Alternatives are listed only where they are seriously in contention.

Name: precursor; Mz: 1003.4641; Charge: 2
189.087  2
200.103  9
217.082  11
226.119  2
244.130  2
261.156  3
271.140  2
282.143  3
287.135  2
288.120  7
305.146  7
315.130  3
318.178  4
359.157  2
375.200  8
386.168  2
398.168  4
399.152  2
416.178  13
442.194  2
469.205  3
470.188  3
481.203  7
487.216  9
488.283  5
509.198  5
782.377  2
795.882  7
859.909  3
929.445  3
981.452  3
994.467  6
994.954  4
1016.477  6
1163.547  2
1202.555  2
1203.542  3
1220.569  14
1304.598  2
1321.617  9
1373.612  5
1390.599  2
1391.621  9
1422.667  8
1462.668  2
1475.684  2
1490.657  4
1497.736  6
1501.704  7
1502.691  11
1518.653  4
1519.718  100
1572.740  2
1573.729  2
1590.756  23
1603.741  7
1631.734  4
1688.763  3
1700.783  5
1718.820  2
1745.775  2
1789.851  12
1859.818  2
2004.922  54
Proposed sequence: no confident match

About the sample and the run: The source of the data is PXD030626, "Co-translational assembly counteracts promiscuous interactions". The sample analysed here came from Saccharomyces cerevisiae. Experimental condition: material: affinity pull-down eluate. Digest: trypsin. Instrument: Orbitrap Fusion Lumos. Multiply charged fragments may be listed at their singly charged m/z, since the data were charge-deconvoluted.